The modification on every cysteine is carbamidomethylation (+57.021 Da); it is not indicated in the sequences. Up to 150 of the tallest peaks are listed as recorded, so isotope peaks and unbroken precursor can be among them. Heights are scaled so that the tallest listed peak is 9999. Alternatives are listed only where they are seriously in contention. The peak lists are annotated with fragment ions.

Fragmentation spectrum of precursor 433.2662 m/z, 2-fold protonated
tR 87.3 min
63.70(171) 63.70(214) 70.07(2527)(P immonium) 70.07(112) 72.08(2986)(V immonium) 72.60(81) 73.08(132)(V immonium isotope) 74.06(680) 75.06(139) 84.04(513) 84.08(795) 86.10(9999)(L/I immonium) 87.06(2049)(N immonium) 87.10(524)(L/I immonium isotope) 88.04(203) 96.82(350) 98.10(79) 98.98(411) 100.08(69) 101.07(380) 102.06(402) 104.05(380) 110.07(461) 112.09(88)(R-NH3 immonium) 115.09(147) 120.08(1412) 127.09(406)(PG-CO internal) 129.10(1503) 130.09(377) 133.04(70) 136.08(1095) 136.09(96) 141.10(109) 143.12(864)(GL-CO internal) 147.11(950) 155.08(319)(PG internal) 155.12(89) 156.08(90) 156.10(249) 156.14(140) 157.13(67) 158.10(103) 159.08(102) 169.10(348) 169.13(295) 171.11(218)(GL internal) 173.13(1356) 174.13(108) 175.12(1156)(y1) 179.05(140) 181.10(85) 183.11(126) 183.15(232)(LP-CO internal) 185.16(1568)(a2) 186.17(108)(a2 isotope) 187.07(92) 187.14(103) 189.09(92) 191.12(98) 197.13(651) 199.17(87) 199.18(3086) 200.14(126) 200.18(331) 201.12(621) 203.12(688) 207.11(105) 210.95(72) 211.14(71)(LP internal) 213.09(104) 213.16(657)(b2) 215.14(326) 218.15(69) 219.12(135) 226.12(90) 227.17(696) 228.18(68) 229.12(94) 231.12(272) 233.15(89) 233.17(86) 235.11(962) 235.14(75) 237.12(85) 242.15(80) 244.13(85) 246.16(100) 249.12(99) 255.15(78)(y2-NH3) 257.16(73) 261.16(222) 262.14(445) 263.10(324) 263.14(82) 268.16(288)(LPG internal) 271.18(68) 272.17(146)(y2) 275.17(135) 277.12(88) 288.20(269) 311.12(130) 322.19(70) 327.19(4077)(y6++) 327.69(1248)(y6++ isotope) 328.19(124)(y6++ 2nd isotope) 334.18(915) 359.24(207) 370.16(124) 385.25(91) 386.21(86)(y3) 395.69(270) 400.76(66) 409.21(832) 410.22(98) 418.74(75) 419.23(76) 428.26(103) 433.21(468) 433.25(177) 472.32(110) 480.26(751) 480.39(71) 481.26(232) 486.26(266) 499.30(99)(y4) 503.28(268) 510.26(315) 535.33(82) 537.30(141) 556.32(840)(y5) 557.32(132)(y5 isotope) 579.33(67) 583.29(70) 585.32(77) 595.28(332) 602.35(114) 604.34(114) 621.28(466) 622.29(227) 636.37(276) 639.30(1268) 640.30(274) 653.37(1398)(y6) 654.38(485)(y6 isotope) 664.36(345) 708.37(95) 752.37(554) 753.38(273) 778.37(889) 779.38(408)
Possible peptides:
1. VLPGLNPR	95%
Modified residues: none
Chemical formula: C39H68N12O10
Precursor error: -0.3 ppm
Neutral mass: 864.518 Da
Residues whose order the peaks leave open: V1-L2

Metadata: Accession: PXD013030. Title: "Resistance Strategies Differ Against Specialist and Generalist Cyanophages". Experimental condition: organism: Synechococcus; treatment: cyanophage infection. Proteins were subjected to digestion with trypsin. Data were collected with HCD fragmentation on Q Exactive.